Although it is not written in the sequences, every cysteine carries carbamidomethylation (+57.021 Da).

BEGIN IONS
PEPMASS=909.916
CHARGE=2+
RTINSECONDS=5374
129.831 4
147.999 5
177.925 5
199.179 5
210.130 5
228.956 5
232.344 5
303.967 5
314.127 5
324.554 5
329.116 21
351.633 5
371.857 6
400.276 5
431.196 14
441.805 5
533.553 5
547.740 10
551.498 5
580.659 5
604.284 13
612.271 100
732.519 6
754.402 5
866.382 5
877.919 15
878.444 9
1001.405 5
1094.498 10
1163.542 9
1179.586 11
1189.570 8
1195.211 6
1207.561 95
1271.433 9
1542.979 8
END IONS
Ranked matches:
  TGHGHVNYNNIPSVM[+15.9949]Y, probability 0.80
Observed mass: 1817.817 Da
What each peak is: 329.116 (y2) | 612.271 (y5) | 866.382 (b8) | 547.740 (b10^2) | 1207.561 (b11) | 604.284 (b11^2) | 1189.570 (b11-18) | 877.919 (parent-64^2) | 431.196 (PSVM[+15.9949] internal)

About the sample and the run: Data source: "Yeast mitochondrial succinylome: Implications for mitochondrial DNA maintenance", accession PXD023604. In terms of species, the sample is from Saccharomyces cerevisiae. The study maps lysine succinylation of proteins in purified mitochondria of Saccharomyces cerevisiae. Mitoplasts from wild type and an LSC1 deletion strain (succinyl-CoA ligase subunit) were analysed in biological triplicates, with anti-succinyllysine enrichment and a protein background aliquot. Mitoplast proteins acetone-precipitated, reduced, alkylated, trypsin-digested, oxidised with H2O2, C18 SPE; 5% kept for protein background, 95% enriched with anti-succinyllysine antibody resin; LC-MS/MS on LTQ Orbitrap Elite. Digestion: trypsin. Instrument: LTQ Orbitrap Elite (fragmentation by HCD).